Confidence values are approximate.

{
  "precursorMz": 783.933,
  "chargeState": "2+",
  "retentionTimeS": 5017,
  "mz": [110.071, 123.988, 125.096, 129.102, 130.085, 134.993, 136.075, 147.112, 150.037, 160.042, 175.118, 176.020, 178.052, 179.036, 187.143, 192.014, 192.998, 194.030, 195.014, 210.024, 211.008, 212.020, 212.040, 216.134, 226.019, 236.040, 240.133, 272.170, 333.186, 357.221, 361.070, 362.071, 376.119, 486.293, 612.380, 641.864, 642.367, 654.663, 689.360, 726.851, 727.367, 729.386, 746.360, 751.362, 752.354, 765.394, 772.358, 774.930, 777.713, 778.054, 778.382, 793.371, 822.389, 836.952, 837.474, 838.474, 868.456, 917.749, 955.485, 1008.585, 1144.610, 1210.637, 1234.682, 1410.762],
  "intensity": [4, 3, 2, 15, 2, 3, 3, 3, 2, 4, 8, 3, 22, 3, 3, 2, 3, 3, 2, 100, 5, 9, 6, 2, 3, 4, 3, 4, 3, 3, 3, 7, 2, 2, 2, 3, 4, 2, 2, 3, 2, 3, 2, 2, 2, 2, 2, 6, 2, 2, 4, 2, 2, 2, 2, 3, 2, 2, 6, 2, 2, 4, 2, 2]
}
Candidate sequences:
  ISRAALPEGLPEASR: 0.90
Calculated monoisotopic mass: 1565.8526 Da | Share of listed intensity explained: 13% | Bond coverage: 6 of 14 | From protein: Growth/differentiation factor 15 (GDF15, Q99988) | Protein positions: 105-119 | Species: Homo sapiens | Measured neutral mass: 1565.851 Da | Residues whose order the peaks leave open: I1-R3, A4-L6, P7-E8, G9-L10, P11-E12, A13-S14
Labelled peaks: y1 (175.118) | y9 (955.485) | precursor-H2O++ (774.930) | y12 (1210.637) | y7 (729.386) | y3 (333.186) | b3 (357.221) | b8 (838.474) | b6 (612.380) | b12 (1234.682) | b10 (1008.585)

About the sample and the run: The study covers Homo sapiens and Mus musculus. For digestion, trypsin was used. Which instrument? Q Exactive.